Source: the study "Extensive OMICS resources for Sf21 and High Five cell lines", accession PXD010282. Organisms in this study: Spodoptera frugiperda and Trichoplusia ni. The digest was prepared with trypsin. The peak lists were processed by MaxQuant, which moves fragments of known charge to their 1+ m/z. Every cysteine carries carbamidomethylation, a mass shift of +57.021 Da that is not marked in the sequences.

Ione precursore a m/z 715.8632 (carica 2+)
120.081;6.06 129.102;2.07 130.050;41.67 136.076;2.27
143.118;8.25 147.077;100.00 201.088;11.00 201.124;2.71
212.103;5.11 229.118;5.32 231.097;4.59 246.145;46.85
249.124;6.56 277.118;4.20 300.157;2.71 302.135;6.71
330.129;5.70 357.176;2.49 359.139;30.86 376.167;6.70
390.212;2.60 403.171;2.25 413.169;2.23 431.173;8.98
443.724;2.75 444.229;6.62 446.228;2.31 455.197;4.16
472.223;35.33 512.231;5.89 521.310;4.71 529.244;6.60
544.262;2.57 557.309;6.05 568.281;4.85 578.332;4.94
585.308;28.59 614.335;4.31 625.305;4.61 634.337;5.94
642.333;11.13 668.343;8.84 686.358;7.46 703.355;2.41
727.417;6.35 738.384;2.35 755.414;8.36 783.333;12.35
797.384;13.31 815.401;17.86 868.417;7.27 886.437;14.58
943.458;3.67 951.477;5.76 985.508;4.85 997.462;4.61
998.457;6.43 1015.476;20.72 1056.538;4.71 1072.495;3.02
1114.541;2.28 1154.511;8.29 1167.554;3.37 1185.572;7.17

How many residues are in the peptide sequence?
13 residues long.

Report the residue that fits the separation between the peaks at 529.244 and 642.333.
The gap amounts to 113.089; the matching residue is leucine or isoleucine (L/I) at residue mass 113.084.

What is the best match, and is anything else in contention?
  GIPNM[+15.9949]LLTEAEVQ [0.99]

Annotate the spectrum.
147.077 -> y1 | 246.145 -> y2 | 130.050 -> y1-NH3 | 472.223 -> internal IPNM[+15.9949] | 359.139 -> internal PNM[+15.9949] | 585.308 -> internal PNM[+15.9949]LL | 642.333 -> b6 | 201.088 -> internal EA | 755.414 -> b7 | 143.118 -> a2 | 686.358 -> internal PNM[+15.9949]LLT | 1185.572 -> b11 | 302.135 -> internal TEA | 529.244 -> b5 | 727.417 -> a7 | 330.129 -> internal EAE | 229.118 -> y2-NH3 | 212.103 -> internal PN | 578.332 -> b6-CH4SO | 985.508 -> b9 | 1056.538 -> b10 | 625.305 -> b6-NH3 | 231.097 -> internal TE | 614.335 -> a6 | 1167.554 -> b11-H2O | 300.157 -> internal AEV | 357.176 -> y3-H2O | 738.384 -> b7-NH3 | 446.228 -> y4

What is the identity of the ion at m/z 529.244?
The ion b5 accounts for m/z 529.244: the first 5 residues (GIPNM), charge 1+.

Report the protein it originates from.
Multifunctional methyltransferase subunit TRM112-like protein (LOC118272842, A0A9R0D9H8, Spodoptera frugiperda), residues 113 to 125 (not unique: other genes encoding it, 2).

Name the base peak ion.
You are looking at y1 at m/z 147.077, which corresponds to the last residue (Q), charge 1+.